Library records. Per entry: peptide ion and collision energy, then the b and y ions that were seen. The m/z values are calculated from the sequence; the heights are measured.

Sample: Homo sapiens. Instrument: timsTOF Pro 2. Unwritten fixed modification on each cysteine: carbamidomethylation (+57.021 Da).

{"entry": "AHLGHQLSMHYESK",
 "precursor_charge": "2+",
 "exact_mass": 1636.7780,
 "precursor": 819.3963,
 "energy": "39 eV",
 "m_z": [363.19, 526.25, 644.33, 663.31, 757.41, 881.38, 975.48, 1112.54],
 "RelativeIntensity": [85, 100, 46, 72, 54, 59, 48, 22],
 "annotation": ["y3", "y4", "b6", "y5", "b7", "y7", "b9", "b10"]}

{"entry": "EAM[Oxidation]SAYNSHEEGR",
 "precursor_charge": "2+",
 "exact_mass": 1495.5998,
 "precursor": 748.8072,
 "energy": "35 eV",
 "m_z": [348.12, 435.15, 490.23, 627.28, 714.32, 783.30, 828.36, 991.42, 1062.46, 1149.49],
 "RelativeIntensity": [88, 62, 86, 44, 100, 96, 46, 58, 82, 22],
 "annotation": ["b3", "b4", "y4", "y5", "y6", "b7", "y7", "y8", "y9", "y10"]}

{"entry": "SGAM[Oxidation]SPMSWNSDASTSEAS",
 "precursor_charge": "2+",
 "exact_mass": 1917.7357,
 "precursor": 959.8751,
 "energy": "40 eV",
 "m_z": [363.13, 393.16, 450.17, 494.21, 581.24, 652.28, 678.26, 765.29, 854.34, 951.37],
 "RelativeIntensity": [33, 51, 34, 56, 62, 67, 15, 55, 14, 100],
 "annotation": ["b4", "y4", "b5", "y5", "y6", "y7", "b7", "b8", "y9", "b9"]}

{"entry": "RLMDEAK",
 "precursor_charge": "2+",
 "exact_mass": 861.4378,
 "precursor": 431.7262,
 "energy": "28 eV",
 "m_z": [218.15, 270.19, 347.19, 401.23, 462.22, 516.26, 645.30, 706.34, 716.34],
 "RelativeIntensity": [12, 7, 31, 14, 20, 100, 75, 11, 62],
 "annotation": ["y2", "b2", "y3", "b3", "y4", "b4", "b5", "y6", "b6"]}

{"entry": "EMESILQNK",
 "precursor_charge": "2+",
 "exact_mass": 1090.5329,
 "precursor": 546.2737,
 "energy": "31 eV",
 "m_z": [261.09, 261.16, 389.21, 390.13, 477.16, 502.30, 615.38, 702.41, 831.39, 831.46, 962.50],
 "RelativeIntensity": [31, 30, 42, 19, 31, 86, 44, 100, 27, 42, 7],
 "annotation": ["b2", "y2", "y3", "b3", "b4", "y4", "y5", "y6", "b7", "y7", "y8"]}

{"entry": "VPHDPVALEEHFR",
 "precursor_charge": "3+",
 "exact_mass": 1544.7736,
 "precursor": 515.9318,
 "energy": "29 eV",
 "m_z": [225.11, 273.64, 294.65, 322.19, 334.19, 359.17, 415.71, 449.21, 451.23, 459.25, 546.27, 549.29, 588.29, 606.80, 645.34, 675.33, 716.37, 717.33, 723.86, 829.46, 830.42, 901.45, 958.50, 1097.57],
 "RelativeIntensity": [15, 34, 87, 15, 36, 29, 30, 32, 34, 66, 27, 29, 46, 40, 17, 15, 42, 100, 26, 31, 25, 42, 26, 19],
 "annotation": ["b4²⁺", "b5²⁺", "y4²⁺", "y2", "b3", "y5²⁺", "y6²⁺", "b4", "y7²⁺", "y3", "b5", "y9²⁺", "y4", "y10²⁺", "b6", "y11²⁺", "b7", "y5", "y12²⁺", "b8", "y6", "y7", "b9", "y9"]}

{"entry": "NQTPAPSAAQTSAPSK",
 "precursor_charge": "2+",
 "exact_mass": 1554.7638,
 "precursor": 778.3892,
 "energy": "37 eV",
 "m_z": [243.11, 331.20, 344.16, 512.25, 590.31, 789.41, 947.48, 1044.53, 1212.62],
 "RelativeIntensity": [53, 100, 51, 22, 53, 31, 69, 22, 24],
 "annotation": ["b2", "y3", "b3", "b5", "y6", "y8", "y10", "y11", "y13"]}

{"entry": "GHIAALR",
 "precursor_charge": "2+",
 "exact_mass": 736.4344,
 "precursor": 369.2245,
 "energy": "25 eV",
 "m_z": [288.20, 308.17, 359.24, 379.21, 430.28, 450.25, 543.36, 680.42],
 "RelativeIntensity": [18, 9, 25, 11, 79, 12, 100, 5],
 "annotation": ["y2", "b3", "y3", "b4", "y4", "b5", "y5", "y6"]}

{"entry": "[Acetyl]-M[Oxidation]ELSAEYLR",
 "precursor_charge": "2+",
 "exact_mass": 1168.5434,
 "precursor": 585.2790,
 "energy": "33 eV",
 "m_z": [288.20, 319.10, 432.18, 451.27, 519.21, 580.31, 651.35, 738.38, 851.46, 980.50],
 "RelativeIntensity": [19, 18, 3, 23, 14, 40, 45, 100, 25, 29],
 "annotation": ["y2", "b2", "b3", "y3", "b4", "y4", "y5", "y6", "y7", "y8"]}